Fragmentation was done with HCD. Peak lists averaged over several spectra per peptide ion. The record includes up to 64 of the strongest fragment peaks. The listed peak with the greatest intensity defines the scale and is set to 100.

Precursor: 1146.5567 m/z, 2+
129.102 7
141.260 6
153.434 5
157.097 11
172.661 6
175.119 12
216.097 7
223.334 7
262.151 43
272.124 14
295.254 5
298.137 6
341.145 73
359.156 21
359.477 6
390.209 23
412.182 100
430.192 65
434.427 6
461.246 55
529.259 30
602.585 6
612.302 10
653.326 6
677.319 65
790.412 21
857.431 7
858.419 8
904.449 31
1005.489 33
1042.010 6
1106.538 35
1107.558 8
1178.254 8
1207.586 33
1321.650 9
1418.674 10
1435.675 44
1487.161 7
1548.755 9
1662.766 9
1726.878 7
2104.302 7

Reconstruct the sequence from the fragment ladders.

The precursor's neutral mass is 2291.099 Da, given m/z 1146.5567 and charge 2+.

y series, read from the C-terminus, starting from water plus a proton (19.018):
y1 175.119: +156.101 = R
y2 262.151: +87.032 = S
y3 390.209: +128.058 = Q
y4 461.246: +71.037 = A
y6 677.319: +216.073 = a gap that fits D + T, or E + S (order open)
y7 790.412: +113.093 = L/I
y8 904.449: +114.037 = N
y9 1005.489: +101.040 = T
y10 1106.538: +101.049 = T
y11 1207.586: +101.048 = T
y13 1435.675: +228.089 = a gap that fits M + P, or N + N (order open)
y14 1548.755: +113.080 = L/I
End of the y ladder to MH+: 743.35 = residues left unassigned

Beginning at a proton (1.007), read the b ions from the N-terminus:
b 157.097: +156.090 = a gap that fits R, or G + V (order open)
b 272.124: +115.027 = D
b 359.156: +87.032 = S
b 430.192: +71.036 = A
b 529.259: +99.067 = V
b 857.431: +328.172 = residues left unassigned

The complement of y 1548.755 lies 215.10 from b 529.259: a gap that fits N + T, or Q + S (order open)

Result: [156.090]DSAV[215.10]L[228.089]TTTNL[216.073]AQSR, incomplete where a mass is shown. Leu and Ile weigh the same, so both are written L.

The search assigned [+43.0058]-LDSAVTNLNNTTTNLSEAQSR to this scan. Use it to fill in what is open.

156.090 Da is [+43.0058]-L, whose residues add up to 156.090.
215.10 Da is TN, whose residues add up to 215.091.
228.089 Da is NN, whose residues add up to 228.086.
216.073 Da is SE, whose residues add up to 216.075.
Its calculated mass is 2291.099 Da, and the precursor gives 2291.099.

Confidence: 99%
Annotation: {"b4-H2O": 412.182, "b3-H2O": 341.145, "y6": 677.319, "b4": 430.192, "y4": 461.246, "y13": 1435.675, "y2": 262.151, "y10": 1106.538, "y9": 1005.489, "y11": 1207.586, "y8": 904.449, "b5": 529.259, "y3": 390.209, "y7": 790.412, "b3": 359.156, "b2": 272.124, "y1": 175.119, "b1": 157.097, "b6-H2O": 612.302, "y12": 1321.650, "y14": 1548.755, "y10 isotope": 1107.558, "b8": 857.431, "TN internal": 216.097, "a1": 129.102}